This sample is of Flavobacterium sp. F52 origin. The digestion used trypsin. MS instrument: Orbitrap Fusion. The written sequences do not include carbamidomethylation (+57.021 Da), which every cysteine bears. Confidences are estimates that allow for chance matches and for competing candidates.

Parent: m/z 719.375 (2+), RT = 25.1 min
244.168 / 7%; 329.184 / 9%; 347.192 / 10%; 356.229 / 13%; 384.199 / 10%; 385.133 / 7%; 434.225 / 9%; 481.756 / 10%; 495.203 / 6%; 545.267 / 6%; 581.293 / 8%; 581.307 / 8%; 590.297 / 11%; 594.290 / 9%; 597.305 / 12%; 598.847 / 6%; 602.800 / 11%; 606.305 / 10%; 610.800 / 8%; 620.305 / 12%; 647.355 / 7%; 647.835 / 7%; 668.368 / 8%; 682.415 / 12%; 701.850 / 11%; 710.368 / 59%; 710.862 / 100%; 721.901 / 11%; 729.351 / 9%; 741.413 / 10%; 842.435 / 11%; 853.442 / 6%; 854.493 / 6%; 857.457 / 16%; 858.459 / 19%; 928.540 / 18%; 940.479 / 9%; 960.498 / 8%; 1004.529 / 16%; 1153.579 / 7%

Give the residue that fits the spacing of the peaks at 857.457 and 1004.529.
The gap amounts to 147.072; the matching residue is phenylalanine (F) at residue mass 147.068.

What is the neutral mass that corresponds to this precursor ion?
1436.735 Da, which is the difference m/z − 1.00728 multiplied by 2.

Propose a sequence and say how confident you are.
QRPSQLFFSEAK
Certainty: very high, 99%

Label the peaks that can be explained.
347.192 → y3
434.225 → y4
581.293 → y5
1153.579 → y10
597.305 → b5
857.457 → b7
1004.529 → b8
610.800 → b10^2
329.184 → y3-H2O
710.368 → p-H2O^2
710.862 → p-NH3^2

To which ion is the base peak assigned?
The annotation at m/z 710.862 is p-NH3^2, which stands for the whole peptide after loss of ammonia.